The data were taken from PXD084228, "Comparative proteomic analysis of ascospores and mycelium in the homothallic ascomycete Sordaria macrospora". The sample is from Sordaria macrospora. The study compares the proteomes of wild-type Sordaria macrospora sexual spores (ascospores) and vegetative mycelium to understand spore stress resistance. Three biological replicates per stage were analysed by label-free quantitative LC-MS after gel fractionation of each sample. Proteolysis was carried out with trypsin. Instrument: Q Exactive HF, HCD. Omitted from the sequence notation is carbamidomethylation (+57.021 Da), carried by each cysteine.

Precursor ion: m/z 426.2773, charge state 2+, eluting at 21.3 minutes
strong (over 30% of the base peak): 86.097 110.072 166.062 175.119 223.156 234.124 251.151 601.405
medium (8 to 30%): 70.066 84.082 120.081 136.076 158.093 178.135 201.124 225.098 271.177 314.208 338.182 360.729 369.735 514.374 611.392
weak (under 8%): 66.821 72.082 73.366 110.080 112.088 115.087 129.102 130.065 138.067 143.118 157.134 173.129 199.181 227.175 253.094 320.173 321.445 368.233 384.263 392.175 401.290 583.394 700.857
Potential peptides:
1) LHSILLR (probable, 95%)
Mods: none
Calculated mass: 850.5389 Da
Bond coverage: 5 of 6
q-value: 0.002
Order taken from the database: none
Annotated peaks: {"86.10": "imm L/I", "110.07": "imm H", "112.09": "imm R-NH3", "158.09": "y1-NH3+", "173.13": "int SI-CO", "175.12": "y1+", "199.18": "int IL-CO", "201.12": "int SI", "223.16": "a2+", "225.10": "int HS", "227.18": "int IL", "251.15": "b2+", "271.18": "y2-NH3+", "314.21": "int SIL", "320.17": "b3-H2O+", "338.18": "b3+", "360.73": "y6-H2O++", "369.74": "y6++", "384.26": "y3-NH3+", "401.29": "y3+", "514.37": "y4+", "583.39": "y5-H2O+", "601.41": "y5+"}